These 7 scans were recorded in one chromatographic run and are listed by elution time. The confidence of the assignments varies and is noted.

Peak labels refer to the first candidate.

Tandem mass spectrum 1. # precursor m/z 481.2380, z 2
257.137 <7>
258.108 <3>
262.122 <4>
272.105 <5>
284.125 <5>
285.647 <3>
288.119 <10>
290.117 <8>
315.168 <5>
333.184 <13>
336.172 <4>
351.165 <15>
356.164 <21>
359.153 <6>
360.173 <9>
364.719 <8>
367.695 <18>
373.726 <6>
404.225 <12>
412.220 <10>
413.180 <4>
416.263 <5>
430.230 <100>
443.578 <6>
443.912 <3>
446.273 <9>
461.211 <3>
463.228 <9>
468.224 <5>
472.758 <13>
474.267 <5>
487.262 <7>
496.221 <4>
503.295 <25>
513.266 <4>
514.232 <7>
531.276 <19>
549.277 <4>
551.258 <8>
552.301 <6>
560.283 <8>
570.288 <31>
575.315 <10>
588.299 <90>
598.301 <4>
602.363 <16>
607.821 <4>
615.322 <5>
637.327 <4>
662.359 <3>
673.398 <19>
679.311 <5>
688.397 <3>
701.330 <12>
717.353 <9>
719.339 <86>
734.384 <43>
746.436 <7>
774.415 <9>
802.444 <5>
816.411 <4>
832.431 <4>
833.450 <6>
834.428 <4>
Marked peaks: 430.23 is y4, 531.28 is y5 +T, 588.30 is y6 +G, 719.34 is y7 +M, 360.17 is y7++, 832.43 is y8 +L, 315.17 is y3-H2O, 412.22 is y4-H2O, 513.27 is y5-H2O, 257.14 is y5-H2O++, 570.29 is y6-H2O, 285.65 is y6-H2O++, 701.33 is y7-H2O, 351.17 is y7-H2O++, 356.16 is b3-H2O, 514.23 is b5-H2O, 272.11 is internal MGT-H2O, 284.13 is internal PEG, 290.12 is internal MGT
Best hit: ELMGTPEGK
How sure: fairly high
Apparently also in the isolation window: TGEAVSGALR (2+, m/z 480.76): 288.12 is b3, 416.26 is y4, 503.30 is y5, 602.36 is y6, 673.40 is y7, 802.44 is y8

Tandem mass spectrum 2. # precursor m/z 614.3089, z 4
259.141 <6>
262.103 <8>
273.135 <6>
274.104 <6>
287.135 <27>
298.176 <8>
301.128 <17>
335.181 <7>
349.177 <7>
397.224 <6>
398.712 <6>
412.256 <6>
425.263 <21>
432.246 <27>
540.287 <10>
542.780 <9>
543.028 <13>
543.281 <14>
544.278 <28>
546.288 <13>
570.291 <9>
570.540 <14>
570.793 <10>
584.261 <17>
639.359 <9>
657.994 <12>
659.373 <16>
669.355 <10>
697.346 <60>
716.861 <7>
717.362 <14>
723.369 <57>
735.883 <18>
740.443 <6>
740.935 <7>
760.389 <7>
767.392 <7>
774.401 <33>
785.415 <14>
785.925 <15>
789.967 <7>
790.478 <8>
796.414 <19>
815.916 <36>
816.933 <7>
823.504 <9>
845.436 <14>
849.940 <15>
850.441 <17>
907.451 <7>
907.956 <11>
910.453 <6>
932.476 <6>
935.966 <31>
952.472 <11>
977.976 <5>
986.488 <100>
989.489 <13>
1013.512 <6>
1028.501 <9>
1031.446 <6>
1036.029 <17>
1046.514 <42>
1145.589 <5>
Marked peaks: 425.26 is y3 +HLR, 540.29 is y4 +D, 639.36 is y5 +V, 735.88 is y11++, 785.42 is y12++ +V, 849.94 is y13++ +E, 907.45 is y14++ +D, 935.97 is y15++ +G, 986.49 is y16++ +T, 657.99 is y16+++, 1036.03 is y17++ +V, 723.37 is y18+++ +P, 542.78 is y18++++, 287.14 is b3 +TGQ, 977.98 is y16-NH3++, 259.14 is a3, 274.10 is internal TGD, 298.18 is internal PVT, 543.03 is y18++++ isotope, 543.28 is y18++++ 2nd isotope, 850.44 is y13++ isotope, 907.96 is y14++ isotope
Best hit: TGQPVTGDEVTQPRYWVDHLR
How sure: medium
Other possibilities: TGQPVTGDEVTRPQYWVDHLR - very low
Apparently also in the isolation window: HYPWLVGGSADLNPSTK (3+, m/z 614.64): 301.13 is b2, 432.25 is y4, 546.29 is y5, 584.26 is b4, 659.37 is y6, 697.35 is b5, 774.40 is y7, 796.41 is b6, 845.44 is y8, 910.45 is b8, 932.48 is y9, 989.49 is y10, 1046.51 is y11, 1145.59 is y12

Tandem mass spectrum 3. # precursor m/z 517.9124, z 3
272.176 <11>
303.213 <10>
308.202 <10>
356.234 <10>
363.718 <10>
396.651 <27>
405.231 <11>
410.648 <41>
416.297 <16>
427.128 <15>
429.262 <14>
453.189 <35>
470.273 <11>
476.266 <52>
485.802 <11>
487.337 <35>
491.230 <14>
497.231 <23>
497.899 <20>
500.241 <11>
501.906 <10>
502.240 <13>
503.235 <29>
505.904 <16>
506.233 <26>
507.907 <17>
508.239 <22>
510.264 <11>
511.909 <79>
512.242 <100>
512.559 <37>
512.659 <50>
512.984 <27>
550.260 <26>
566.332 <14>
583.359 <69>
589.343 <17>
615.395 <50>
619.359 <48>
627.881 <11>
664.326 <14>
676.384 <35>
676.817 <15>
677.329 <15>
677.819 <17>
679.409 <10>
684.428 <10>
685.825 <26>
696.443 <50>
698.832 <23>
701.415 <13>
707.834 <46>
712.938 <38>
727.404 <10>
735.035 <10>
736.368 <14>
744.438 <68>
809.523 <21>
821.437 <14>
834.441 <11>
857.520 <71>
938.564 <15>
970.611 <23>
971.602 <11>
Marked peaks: none made
Best hit: no reliable match

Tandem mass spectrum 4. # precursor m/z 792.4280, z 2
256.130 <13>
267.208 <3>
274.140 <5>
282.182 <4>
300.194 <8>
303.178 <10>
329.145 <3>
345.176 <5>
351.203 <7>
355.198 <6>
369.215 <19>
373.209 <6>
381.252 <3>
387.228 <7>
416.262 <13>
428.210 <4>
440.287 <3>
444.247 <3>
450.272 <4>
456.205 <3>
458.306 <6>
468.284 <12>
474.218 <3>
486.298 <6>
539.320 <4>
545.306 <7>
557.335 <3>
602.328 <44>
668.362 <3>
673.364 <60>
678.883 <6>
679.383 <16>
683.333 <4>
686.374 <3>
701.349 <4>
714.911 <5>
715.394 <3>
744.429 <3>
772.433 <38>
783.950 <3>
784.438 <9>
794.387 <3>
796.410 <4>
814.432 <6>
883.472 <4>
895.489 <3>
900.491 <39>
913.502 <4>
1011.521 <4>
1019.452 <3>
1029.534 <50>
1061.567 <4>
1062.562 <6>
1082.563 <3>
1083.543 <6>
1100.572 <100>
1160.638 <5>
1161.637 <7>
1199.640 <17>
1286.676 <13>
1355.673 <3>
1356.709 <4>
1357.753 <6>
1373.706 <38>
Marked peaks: none made
Best hit: none found

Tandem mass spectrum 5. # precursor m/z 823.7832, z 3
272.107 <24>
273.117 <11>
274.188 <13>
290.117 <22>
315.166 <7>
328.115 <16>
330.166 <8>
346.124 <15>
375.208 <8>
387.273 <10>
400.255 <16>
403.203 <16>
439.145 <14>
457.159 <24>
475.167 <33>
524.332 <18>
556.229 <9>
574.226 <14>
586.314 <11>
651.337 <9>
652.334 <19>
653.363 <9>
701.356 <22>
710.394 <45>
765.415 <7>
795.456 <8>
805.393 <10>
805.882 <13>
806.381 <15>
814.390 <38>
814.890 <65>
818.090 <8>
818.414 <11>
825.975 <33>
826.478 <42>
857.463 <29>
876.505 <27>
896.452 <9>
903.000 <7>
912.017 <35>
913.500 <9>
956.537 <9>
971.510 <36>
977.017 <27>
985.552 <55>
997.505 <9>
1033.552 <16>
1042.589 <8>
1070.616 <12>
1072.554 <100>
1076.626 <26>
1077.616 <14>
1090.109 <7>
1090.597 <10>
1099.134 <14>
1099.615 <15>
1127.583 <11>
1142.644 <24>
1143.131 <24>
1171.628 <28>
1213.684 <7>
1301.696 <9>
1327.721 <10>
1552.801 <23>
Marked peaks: 315.17 is y7++, 1072.55 is y11, 913.50 is y18++, 1076.63 is b10, 956.54 is b18++, 1099.62 is b22++, 912.02 is b17-H2O++, 1090.60 is b22-H2O++
Best hit: VPRPGHPHVVIAHERTGAGASAPR
How sure: low
Apparently also in the isolation window: MSALLGNTKPGASLSFQLYQDVK (3+, m/z 823.43): 290.12 is b3, 403.20 is b4, 652.33 is y5, 1127.58 is y9

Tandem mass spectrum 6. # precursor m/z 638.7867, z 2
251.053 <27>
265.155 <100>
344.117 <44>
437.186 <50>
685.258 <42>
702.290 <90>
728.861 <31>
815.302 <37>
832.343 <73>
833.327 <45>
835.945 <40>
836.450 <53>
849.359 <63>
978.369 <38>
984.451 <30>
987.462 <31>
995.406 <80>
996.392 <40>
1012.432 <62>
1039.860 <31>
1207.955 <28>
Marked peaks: none made
Best hit: not identified

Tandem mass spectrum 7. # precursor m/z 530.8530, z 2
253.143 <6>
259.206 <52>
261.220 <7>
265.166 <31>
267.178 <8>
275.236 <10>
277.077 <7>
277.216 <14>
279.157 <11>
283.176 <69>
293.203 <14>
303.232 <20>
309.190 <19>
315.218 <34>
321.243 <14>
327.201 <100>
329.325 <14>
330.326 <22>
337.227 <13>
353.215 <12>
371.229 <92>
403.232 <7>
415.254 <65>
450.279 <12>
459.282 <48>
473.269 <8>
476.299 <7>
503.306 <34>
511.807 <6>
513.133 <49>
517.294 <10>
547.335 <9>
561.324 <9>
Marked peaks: none made
Best hit: unknown

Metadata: Organism: Myxococcus xanthus DK 1622. Conditions of this sample: strain: DK1622 background; material: cells. Protease: trypsin. Instrument: Orbitrap Exploris 480 (fragmentation by HCD).